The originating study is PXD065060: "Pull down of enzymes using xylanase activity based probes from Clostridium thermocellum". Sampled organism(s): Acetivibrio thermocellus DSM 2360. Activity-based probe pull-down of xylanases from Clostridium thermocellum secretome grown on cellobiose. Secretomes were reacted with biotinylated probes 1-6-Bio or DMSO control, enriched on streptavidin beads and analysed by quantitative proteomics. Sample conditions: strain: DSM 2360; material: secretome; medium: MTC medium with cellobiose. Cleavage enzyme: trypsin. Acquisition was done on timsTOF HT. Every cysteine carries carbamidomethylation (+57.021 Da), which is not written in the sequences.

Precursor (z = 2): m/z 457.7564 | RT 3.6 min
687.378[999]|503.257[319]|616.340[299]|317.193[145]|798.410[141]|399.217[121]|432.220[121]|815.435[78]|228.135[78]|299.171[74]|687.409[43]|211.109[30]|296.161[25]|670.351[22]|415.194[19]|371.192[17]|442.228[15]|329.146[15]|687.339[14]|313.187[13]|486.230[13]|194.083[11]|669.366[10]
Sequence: LNAAVEAAR [very strong]
PTMs: none | Molecular formula: C38H67N13O13 | Calculated mass: 913.4981 Da | Precursor error: +0.1 ppm | Intensity explained: 63% | Cleavages seen: 3 of 8 | Termini: one end was not made by the enzyme | Order taken from the database: L1-N2, A4-E6, A7-R9
Fragment annotation: y7 = 687.378, y6 = 616.340, y3 = 317.193, b2 = 228.135, b3 = 299.171, b2-NH3 = 211.109, y7-NH3 = 670.351, int(AAVE) = 371.192